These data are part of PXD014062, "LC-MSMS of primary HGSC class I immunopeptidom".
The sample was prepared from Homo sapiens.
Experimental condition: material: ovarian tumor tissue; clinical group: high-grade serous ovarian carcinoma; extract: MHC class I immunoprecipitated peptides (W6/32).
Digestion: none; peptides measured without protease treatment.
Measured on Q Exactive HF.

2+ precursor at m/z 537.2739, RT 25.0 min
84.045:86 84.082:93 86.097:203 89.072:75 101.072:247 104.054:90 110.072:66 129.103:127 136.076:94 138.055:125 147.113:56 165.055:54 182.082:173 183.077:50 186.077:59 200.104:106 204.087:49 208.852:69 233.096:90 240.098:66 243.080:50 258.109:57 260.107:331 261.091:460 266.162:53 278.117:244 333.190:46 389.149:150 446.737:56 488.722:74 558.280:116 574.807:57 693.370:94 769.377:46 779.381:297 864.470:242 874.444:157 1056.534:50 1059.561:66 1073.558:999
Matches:
  AQHKGQELY - 90%
Formula: C47H72N14O15; Monoisotopic mass: 1072.5302 Da; Precursor error: +2.9 ppm; Matched intensity: 29%; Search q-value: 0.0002; From protein: Intermembrane lipid transfer protein VPS13B (VPS13B, Q7Z7G8); Position in protein: 326-334; Organism: Homo sapiens; Precursor neutral mass: 1072.533 Da; Order not shown by the fragments: A1-Q2, H3-E7
Peak identities: {"b(7)": 779.38, "imm. Q": 101.07, "imm. L/I": 86.10, "y(1)": 182.08, "y(7)": 874.44, "b(2)": 200.10, "imm. Y": 136.08, "imm. K-NH3": 84.08, "imm. E-H2O": 84.05, "imm. H": 110.07, "b(8)++": 446.74, "b(2)-NH3": 183.08}